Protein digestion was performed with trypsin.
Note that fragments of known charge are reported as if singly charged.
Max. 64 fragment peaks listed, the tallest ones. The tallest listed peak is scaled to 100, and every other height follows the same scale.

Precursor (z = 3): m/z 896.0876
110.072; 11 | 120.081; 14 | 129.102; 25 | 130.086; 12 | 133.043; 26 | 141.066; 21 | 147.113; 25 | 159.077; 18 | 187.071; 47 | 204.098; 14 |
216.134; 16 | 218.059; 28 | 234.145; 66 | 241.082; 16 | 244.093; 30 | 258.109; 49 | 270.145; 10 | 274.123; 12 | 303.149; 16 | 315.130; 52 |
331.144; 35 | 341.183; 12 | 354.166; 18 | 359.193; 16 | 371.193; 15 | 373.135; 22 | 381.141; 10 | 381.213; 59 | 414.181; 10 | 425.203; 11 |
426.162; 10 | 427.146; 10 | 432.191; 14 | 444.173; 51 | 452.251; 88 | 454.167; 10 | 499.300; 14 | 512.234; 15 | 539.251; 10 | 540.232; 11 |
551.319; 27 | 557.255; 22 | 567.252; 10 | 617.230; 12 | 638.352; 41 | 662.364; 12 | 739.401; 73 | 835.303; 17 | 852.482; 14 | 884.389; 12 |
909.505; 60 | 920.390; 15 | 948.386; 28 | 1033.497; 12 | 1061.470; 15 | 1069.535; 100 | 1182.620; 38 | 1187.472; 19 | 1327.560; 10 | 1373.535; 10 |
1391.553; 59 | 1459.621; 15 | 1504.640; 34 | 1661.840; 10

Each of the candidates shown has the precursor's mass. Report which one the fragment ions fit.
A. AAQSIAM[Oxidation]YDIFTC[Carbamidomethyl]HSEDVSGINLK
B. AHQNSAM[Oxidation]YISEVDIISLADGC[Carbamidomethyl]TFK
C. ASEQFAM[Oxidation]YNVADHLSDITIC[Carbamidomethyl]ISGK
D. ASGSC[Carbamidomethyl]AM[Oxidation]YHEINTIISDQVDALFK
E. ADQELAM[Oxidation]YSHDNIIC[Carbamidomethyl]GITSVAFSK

E, peptide ADQELAM[Oxidation]YSHDNIIC[Carbamidomethyl]GITSVAFSK.

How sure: 99%
What each peak is:
mz,ion
147.113,y1
234.145,y2
381.213,y3
452.251,y4
551.319,y5
638.352,y6
739.401,y7
852.482,y8
909.505,y9
1069.535,y10
1182.620,y11
1661.840,y15
187.071,b2
315.130,b3
444.173,b4
557.255,b5
1391.553,b12
1504.640,b13
129.102,y1-H2O
130.086,y1-NH3
216.134,y2-H2O
426.162,b4-H2O
427.146,b4-NH3
539.251,b5-H2O
540.232,b5-NH3
920.390,b8-H2O
1327.560,b12-CH4SO
1373.535,b12-H2O
159.077,a2
218.059,C[Carbamidomethyl]G internal
244.093,DQ internal
258.109,QE internal
274.123,IC[Carbamidomethyl] internal
331.144,IC[Carbamidomethyl]G internal
359.193,GITS internal
371.193,QEL internal
373.135,DQE internal
432.191,C[Carbamidomethyl]GIT internal
454.167,SHDN internal
110.072,imm H
120.081,imm F
133.043,imm C(cam)